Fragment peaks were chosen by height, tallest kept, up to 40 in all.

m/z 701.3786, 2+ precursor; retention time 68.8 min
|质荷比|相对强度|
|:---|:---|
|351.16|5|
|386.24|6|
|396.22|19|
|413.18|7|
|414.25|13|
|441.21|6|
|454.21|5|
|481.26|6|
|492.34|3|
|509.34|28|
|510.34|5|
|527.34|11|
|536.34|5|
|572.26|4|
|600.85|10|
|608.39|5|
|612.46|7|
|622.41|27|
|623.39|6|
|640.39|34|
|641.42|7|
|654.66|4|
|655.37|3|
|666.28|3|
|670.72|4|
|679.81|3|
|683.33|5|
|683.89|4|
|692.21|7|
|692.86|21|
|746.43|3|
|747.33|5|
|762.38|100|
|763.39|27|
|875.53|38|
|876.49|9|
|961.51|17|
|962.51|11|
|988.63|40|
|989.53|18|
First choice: SVGGILLPESSQSK (very likely, 90%)
Elemental formula: C60H104N16O22
Monoisotopic mass: 1400.7511 Da
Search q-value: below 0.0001
Residues the ladder does not order: S1-V2, G3-I5, P8-E9, S10-K14
What each peak is: 386.24: a5; 396.22: b5-H2O; 414.25: b5; 509.34: b6-H2O; 527.34: b6; 536.34: y5; 608.39: y12(2+); 612.46: a7; 622.41: b7-H2O; 623.39: b7-H2O 13C; 640.39: b7; 641.42: b7 13C; 762.38: y7; 763.39: y7 13C; 875.53: y8; 876.49: y8 13C; 988.63: y9; 989.53: y9 13C

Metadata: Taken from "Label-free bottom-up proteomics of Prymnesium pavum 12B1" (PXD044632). The sample under study is from Prymnesium parvum. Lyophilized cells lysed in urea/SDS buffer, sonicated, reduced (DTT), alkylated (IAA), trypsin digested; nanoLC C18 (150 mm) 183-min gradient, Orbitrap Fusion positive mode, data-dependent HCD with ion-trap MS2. The digesting enzyme was trypsin. The mass spectrometer used was Orbitrap Fusion, with CID as the fragmentation method. The fragment scans are low resolution (about ±0.5 m/z).